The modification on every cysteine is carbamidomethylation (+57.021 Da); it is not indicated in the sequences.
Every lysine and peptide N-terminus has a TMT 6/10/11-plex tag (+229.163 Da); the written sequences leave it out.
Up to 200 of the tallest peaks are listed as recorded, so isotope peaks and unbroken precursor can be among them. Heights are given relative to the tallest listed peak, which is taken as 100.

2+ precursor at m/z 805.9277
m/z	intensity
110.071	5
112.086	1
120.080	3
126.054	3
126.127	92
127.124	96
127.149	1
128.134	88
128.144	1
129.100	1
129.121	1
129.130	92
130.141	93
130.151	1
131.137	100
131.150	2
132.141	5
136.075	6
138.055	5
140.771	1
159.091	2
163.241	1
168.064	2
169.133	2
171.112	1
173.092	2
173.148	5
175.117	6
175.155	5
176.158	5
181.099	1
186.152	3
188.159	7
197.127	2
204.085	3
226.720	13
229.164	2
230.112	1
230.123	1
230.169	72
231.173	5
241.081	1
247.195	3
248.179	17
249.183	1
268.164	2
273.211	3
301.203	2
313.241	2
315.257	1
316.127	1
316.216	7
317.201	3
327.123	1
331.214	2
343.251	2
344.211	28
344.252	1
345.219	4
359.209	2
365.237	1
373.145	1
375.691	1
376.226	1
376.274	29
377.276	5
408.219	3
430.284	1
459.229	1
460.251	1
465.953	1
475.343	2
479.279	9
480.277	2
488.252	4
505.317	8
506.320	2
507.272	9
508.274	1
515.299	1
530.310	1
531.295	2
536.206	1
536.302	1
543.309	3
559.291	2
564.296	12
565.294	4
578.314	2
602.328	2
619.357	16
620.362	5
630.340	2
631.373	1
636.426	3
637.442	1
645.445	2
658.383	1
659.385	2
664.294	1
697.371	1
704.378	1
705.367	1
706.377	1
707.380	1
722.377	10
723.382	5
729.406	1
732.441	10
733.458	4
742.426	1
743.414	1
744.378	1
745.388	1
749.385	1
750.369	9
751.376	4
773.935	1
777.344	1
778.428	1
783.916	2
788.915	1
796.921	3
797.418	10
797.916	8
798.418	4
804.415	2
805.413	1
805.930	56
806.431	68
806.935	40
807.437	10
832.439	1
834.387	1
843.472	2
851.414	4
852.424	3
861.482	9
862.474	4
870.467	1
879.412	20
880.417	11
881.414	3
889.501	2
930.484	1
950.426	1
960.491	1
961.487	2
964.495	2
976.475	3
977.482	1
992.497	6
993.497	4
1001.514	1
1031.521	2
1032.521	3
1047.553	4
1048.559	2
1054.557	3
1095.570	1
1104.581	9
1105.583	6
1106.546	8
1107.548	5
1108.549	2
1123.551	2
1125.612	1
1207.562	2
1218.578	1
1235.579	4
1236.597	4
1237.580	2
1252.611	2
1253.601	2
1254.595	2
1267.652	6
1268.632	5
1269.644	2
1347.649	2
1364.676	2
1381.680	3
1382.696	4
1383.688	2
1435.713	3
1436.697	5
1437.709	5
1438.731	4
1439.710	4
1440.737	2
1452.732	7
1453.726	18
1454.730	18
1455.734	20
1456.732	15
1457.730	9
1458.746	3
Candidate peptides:
1) NYGWEINEK (confidence 99%)
PTMs: only the fixed ones | Formula: C68[13C]8H113N15[15N]2O21 | Theoretical neutral mass: 1609.8506 Da | Error: -6.1 ppm | Bonds covered: 8 of 8 | Residues the ladder does not order: none
Fragment annotation:
376.274 y1
505.317 y2
619.357 y3
732.441 y4
861.482 y5
1047.553 y6
1104.581 y7
1267.652 y8
344.211 b1
507.272 b2
564.296 b3
750.369 b4
879.412 b5
992.497 b6
1106.546 b7
1235.579 b8
602.328 y3-NH3
843.472 y5-H2O
316.216 a1
479.279 a2
536.302 a3
722.377 a4
851.414 a5
964.495 a6
796.921 parent-H2O(2+)
797.418 parent-NH3(2+)
805.930 parent(2+)
373.145 GWE internal
536.206 YGWE internal
136.075 immonium Y
159.091 immonium W
230.169 intact tag
126.127 tag reporter
127.124 tag reporter
128.134 tag reporter
129.130 tag reporter
130.141 tag reporter
131.137 tag reporter
131.150 tag reporter
132.141 tag reporter isotope
231.173 intact tag isotope
345.219 b1 isotope
377.276 y1 isotope
480.277 a2 isotope
506.320 y2 isotope
508.274 b2 isotope
565.294 b3 isotope
620.362 y3 isotope
723.382 a4 isotope
751.376 b4 isotope
797.916 parent-NH3(2+) isotope
798.418 parent-NH3(2+) 2nd isotope
806.431 parent(2+) isotope
806.935 parent(2+) 2nd isotope
807.437 parent(2+) 3rd isotope
852.424 a5 isotope
862.474 y5 isotope
880.417 b5 isotope
881.414 b5 2nd isotope
993.497 b6 isotope
1048.559 y6 isotope
1105.583 y7 isotope
1107.548 b7 isotope
1108.549 b7 2nd isotope
1236.597 b8 isotope
1237.580 b8 2nd isotope

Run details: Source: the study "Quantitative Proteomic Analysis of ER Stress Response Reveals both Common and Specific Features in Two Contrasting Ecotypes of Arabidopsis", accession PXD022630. Derived from Arabidopsis thaliana. Proteins were subjected to digestion with trypsin. Recorded with HCD fragmentation (instrument: Q Exactive).